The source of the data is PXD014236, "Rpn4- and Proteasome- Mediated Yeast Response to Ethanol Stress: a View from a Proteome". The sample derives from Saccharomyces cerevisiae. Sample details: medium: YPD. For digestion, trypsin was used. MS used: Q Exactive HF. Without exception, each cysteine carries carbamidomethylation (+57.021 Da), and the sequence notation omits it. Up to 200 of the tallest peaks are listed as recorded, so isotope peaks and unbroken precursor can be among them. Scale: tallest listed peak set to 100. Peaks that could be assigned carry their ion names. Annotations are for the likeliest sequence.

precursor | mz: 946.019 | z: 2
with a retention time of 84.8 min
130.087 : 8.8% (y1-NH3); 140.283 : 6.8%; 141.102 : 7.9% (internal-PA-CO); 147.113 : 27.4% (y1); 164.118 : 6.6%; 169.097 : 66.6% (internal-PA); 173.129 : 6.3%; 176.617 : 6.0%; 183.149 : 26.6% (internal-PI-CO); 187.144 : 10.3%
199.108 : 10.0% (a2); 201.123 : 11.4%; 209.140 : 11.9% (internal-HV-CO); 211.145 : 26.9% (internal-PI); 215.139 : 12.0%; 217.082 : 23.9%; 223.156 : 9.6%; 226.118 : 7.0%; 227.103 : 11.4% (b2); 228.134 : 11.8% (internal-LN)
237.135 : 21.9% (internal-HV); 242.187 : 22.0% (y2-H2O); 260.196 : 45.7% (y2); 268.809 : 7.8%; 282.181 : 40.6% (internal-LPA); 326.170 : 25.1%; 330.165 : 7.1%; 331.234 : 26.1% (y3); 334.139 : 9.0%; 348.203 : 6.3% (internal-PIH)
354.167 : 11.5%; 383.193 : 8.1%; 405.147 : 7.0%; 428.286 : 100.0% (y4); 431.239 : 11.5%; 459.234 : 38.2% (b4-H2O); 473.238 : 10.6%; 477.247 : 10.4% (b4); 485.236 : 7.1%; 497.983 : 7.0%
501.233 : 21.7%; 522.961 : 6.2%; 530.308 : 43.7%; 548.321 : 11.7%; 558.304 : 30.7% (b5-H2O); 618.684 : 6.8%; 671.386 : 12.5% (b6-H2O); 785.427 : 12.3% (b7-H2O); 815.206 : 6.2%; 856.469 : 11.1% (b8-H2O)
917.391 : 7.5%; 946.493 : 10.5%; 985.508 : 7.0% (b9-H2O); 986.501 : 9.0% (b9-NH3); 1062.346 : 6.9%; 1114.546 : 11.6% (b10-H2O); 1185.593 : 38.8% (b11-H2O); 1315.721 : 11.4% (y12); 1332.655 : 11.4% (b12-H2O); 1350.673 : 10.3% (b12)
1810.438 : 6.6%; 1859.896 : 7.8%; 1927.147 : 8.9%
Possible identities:
* EPIHVLNAEEAFLPALK - 99%
Modified residues: none; Chemical formula: C88H139N21O25; Calculated mass: 1890.0251 Da; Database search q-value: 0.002; Protein's organism: Saccharomyces cerevisiae